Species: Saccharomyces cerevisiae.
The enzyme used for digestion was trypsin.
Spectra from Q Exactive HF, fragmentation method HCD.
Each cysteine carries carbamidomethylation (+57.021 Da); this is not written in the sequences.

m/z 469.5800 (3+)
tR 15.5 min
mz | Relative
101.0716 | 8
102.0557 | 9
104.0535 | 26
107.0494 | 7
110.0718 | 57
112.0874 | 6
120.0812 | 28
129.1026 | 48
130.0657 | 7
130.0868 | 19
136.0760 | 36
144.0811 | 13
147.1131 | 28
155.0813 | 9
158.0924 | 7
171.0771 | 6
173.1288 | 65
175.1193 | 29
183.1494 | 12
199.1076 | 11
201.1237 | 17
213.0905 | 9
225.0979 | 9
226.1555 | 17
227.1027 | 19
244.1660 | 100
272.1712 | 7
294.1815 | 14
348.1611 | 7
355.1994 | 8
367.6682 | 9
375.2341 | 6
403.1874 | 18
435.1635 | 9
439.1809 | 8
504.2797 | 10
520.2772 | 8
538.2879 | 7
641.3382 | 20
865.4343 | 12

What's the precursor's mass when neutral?
The calculation (m/z − 1.00728) × 3 returns 1405.718 Da.

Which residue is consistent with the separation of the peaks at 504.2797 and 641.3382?
The spacing comes out at 137.0585. That corresponds to histidine (H), residue mass 137.0589.

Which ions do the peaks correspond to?
175.12 y_1 | 375.23 y_3 | 504.28 y_4 | 641.34 y_5 | 865.43 y_7 | 538.29 y_9^2 | 201.12 b_2 | 158.09 y_1-NH3 | 173.13 a_2 | 102.06 Imm-E | 104.05 Imm-M | 110.07 Imm-H | 112.09 Imm-R-NH3

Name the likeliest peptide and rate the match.
- SIMPLSHHESIR - confident, 99%

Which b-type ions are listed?
b2.